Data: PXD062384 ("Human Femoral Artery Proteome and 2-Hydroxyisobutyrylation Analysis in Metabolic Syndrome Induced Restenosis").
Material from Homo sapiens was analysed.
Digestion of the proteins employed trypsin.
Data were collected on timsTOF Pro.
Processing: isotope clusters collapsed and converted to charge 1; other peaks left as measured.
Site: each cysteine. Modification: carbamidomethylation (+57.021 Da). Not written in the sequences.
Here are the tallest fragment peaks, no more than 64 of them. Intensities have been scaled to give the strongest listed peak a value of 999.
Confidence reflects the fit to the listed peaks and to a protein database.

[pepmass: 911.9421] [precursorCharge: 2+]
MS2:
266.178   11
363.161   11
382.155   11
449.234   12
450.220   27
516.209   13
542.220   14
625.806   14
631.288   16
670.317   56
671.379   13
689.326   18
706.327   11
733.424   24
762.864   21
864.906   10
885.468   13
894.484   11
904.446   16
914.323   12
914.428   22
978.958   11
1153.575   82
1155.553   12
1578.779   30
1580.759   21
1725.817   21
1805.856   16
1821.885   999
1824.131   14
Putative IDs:
* PFCHKPCYATLFGPK [90%]
Mods: only the fixed ones
Matched intensity: 14%
Protein match: Cysteine-rich protein 2 (CRIP2, P52943)
Location: 51-65
Measured neutral mass: 1821.870 Da
Stretches of unproven order: C3-H4, P6-Y8, A9-K15
Explained peaks:
- y7, 733.42
- y10, 1153.58
- y13, 1578.78
- y14, 1725.82
- b4, 542.22
- b5, 670.32